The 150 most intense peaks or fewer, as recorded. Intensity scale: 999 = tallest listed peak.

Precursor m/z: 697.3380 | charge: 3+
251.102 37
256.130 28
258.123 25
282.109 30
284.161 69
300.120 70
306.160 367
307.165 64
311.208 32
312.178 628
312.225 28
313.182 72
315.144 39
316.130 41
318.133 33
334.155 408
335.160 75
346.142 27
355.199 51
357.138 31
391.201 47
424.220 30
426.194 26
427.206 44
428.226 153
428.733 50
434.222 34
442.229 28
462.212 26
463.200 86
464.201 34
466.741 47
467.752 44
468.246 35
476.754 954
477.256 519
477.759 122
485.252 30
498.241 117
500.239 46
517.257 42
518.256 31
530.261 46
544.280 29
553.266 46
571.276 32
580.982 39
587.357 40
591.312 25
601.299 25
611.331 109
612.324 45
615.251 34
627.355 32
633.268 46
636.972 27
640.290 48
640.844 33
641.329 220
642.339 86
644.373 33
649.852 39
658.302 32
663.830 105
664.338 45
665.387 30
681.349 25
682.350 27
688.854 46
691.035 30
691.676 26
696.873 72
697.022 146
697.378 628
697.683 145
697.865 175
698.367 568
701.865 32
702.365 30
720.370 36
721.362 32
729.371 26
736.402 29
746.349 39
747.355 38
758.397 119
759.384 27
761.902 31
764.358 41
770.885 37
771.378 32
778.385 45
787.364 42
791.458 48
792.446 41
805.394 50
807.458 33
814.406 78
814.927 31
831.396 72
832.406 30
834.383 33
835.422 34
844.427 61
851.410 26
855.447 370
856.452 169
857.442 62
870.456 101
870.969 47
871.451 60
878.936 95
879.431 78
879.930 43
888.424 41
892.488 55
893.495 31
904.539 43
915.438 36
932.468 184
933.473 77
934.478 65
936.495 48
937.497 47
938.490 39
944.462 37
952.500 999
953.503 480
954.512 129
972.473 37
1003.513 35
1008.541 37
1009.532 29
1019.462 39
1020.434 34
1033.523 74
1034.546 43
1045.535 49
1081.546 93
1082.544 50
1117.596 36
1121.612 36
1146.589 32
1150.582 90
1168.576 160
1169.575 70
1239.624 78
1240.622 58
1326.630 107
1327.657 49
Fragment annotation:
m/z 306.160: a2
m/z 307.165: a2 iso1
m/z 312.178: y2
m/z 313.182: y2 iso1
m/z 316.130: WE internal
m/z 334.155: b2
m/z 335.160: b2 iso1
m/z 427.206: y3
m/z 428.226: y7++
m/z 463.200: b3
m/z 464.201: b3 iso1
m/z 467.752: y8-H2O++
m/z 468.246: y8-NH3++
m/z 476.754: y8++
m/z 477.256: y8++ iso1
m/z 477.759: y8++ iso2
m/z 498.241: y4
m/z 544.280: PFLAD internal
m/z 611.331: y5
m/z 633.268: b5-H2O
m/z 641.329: PPFLAD internal
m/z 663.830: y12++
m/z 691.676: parent-NH3+++
m/z 720.370: y13++
m/z 746.349: b6-H2O
m/z 747.355: b6-H2O iso1
m/z 758.397: y6
m/z 764.358: b6
m/z 770.885: y14++
m/z 805.394: y15-H2O++
m/z 814.406: y15++
m/z 851.410: b7
m/z 855.447: y7
m/z 856.452: y7 iso1
m/z 878.936: y16++
m/z 879.431: y16++ iso1
m/z 879.930: y16++ iso2
m/z 952.500: y8
m/z 953.503: y8 iso1
m/z 954.512: y8 iso2
m/z 1081.546: y9
m/z 1082.544: y9 iso1
m/z 1150.582: y10-H2O
m/z 1168.576: y10
m/z 1169.575: y10 iso1
m/z 1239.624: y11
m/z 1240.622: y11 iso1
m/z 1326.630: y12
Proposed peptides:
1) FWESTLSASEPPFLADHR: secure, 99%
Mods: none
Error: +0.8 ppm
Intensity explained: 58%
Bond coverage: 15 of 17
From protein: Polyketide synthase type I (MXAN_4526, Q1D3S9)
Position in protein: 951-968
Species: Myxococcus xanthus
Neutral mass: 2088.992 Da
Residues the ladder does not order: F1-W2, H17-R18

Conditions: Organism(s): Myxococcus xanthus DK 1622. The study asks how the phosphorylated single-domain response regulator EpsW activates exopolysaccharide biosynthesis in Myxococcus xanthus. It compares whole-cell proteomes of an epsW deletion mutant and wild type, and uses MiniTurbo proximity labelling (mTurbo-EpsW versus an sfGFP-mTurbo control) in wild type, difE and difD difG mutant backgrounds to find EpsW interaction partners. Sample details: strain: DK1622 background; material: cells. The protease here was trypsin. Acquisition details: instrument Orbitrap Exploris 480, fragmentation HCD.